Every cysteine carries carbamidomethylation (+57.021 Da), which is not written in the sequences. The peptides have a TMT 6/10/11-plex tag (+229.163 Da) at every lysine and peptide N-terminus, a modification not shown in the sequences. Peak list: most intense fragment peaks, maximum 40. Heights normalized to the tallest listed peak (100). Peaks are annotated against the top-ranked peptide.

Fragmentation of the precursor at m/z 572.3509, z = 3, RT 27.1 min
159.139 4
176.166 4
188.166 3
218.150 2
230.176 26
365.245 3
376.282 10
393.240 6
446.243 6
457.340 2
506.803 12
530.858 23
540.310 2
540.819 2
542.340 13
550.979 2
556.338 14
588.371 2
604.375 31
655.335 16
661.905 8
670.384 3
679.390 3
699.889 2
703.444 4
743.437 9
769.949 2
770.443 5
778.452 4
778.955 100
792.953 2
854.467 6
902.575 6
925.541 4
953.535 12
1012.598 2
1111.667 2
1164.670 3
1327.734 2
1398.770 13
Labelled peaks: y3 = 604.375; y5++ = 530.858; b3 = 655.335; b5++ = 556.338; b4++ = 506.803; y1 = 376.282; y7++ = 661.905; b1 = 393.240; y4 = 703.444; a1 = 365.245; b7++ = 670.384; b2 = 540.310; y6++ = 588.371; b5 = 1111.667; b4 = 1012.598
Interpretation: YFDKVPMK (confidence 0.99)
Mods: only the fixed ones
Formula: C73[13C]12H134N13[15N]3O18S
Explained intensity: 37%
Protein: 2,3,4,5-tetrahydropyridine-2,6-dicarboxylate N-succinyltransferase (dapD, Q8X8Y7)
Position in protein: 82-89
Taxon: Escherichia coli
Order not fixed by the main ion series: P6-M7

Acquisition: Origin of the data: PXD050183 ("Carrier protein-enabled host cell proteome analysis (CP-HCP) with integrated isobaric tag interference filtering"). The sample was obtained from Escherichia coli. Conditions of this sample: strain: DH5-alpha; material: cell lysate digest; medium: LB broth. The peptides result from digestion with trypsin. Measured on Orbitrap Fusion (HCD).